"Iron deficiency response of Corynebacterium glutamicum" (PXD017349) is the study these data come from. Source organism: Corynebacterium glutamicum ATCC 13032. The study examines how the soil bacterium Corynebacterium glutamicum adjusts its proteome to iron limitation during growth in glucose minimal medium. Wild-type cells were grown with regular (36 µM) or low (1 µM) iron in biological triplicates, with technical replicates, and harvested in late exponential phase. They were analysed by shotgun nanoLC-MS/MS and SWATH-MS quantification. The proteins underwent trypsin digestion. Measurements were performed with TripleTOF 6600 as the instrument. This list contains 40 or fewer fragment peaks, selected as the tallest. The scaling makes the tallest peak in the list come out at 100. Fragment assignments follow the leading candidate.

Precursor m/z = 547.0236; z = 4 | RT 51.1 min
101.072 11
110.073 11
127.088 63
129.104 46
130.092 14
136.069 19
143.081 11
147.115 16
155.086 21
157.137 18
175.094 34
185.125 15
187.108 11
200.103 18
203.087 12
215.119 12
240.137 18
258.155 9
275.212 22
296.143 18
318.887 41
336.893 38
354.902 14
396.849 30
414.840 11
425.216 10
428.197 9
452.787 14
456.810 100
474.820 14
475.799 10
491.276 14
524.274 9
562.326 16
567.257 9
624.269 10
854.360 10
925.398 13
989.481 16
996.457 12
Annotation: 147.115 = y1 +K, 275.212 = y2 +K, 562.326 = y5 +ASE, 524.274 = y9 2+, 203.087 = b2 +AM, 129.104 = y1-H2O, 175.094 = a2, 101.072 = imm. Q, 110.073 = imm. H
First choice: AMIAAGAAGTHWEDQLASEKK
Confidence in the match: 90%
Mods: none | Precursor mass error: +0.9 ppm | Stretches of unproven order: A1-M2, I3-W12, E13-L16, A17-E19